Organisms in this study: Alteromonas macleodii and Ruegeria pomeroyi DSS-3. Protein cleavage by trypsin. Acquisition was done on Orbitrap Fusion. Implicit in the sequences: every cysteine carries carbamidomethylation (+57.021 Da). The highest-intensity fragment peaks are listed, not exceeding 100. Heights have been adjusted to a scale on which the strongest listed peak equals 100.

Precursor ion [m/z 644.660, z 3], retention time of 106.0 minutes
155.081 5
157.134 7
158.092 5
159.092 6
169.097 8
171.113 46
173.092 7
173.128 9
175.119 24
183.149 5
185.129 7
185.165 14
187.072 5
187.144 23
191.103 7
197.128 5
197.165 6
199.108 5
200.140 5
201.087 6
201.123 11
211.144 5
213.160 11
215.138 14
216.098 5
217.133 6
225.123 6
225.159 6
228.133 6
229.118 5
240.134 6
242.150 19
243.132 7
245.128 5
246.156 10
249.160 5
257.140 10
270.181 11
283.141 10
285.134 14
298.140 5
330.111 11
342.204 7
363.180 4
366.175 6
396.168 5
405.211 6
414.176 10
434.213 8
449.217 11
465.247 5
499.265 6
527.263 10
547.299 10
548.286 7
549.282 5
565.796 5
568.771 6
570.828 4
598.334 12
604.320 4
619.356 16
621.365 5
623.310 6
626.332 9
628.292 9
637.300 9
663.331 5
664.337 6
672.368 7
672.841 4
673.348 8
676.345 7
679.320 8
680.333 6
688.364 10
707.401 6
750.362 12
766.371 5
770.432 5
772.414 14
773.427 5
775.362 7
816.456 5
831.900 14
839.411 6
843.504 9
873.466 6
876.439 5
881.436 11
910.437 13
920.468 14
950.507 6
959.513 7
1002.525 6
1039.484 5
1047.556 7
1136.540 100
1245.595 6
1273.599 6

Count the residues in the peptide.
17 amino acid residues.

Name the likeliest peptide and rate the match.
{"AVVLEFHPEAYEIAGMR": "confident, 99%"}

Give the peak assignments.
158.092,y1-NH3
171.113,b2
175.119,y1
242.150,internal-IAG
270.181,b3
298.140,internal-PEA
342.204,internal-VLE
363.180,y3
396.168,internal-EFH-H2O
414.176,internal-EFH
434.213,y4
527.263,internal-LEFH
547.299,y5
568.771,y10++
628.292,y11-H2O++
637.300,y11++
676.345,y6
775.362,y13++
831.900,y14++
839.411,y7
881.436,y15++
910.437,y8
1039.484,y9
1136.540,y10
1273.599,y11